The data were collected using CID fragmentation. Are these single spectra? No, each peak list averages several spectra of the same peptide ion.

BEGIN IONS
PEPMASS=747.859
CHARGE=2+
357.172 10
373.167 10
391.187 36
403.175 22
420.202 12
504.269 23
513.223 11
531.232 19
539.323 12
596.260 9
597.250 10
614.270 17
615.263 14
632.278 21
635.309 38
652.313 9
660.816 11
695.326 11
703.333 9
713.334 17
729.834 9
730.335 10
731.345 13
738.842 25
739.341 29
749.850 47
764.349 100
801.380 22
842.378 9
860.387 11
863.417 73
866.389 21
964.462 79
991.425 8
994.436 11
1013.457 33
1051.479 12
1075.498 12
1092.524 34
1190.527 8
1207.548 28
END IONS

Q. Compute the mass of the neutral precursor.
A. 1493.703 Da. Working: subtract the proton mass 1.00728 from the m/z, then multiply by 2.

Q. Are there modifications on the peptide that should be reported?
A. No, there is none to report.

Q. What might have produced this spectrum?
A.
  SSLDQTVEMISER [near certain, 99%]

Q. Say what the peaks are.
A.
357.17: int(LDQ)
391.19: y3
403.18: b4
504.27: y4
513.22: b5-H2O
531.23: b5
614.27: b6-H2O
615.26: b6-H2O M+1
632.28: b6
635.31: y5
660.82: y11 2+
695.33: y12-H2O 2+
713.33: b7-H2O
731.35: b7
738.84: precursor-H2O 2+
739.34: precursor-NH3 2+
764.35: y6
842.38: b8-H2O
860.39: b8
863.42: y7
964.46: y8
991.43: b9
1075.50: y9-NH3
1092.52: y9
1190.53: y10-NH3
1207.55: y10

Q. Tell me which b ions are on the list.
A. b4, b5, b6, b7, b8 and b9.

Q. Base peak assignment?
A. The peak at m/z 764.349 is assigned to y6, which represents the last 6 residues (EMISER), charge 1+.

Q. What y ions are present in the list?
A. y3, y4, y5, y6, y7, y8, y9, y10 and y11.

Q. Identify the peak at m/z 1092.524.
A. The annotation at m/z 1092.524 is y9, which stands for the last 9 residues (QTVEMISER), charge 1+.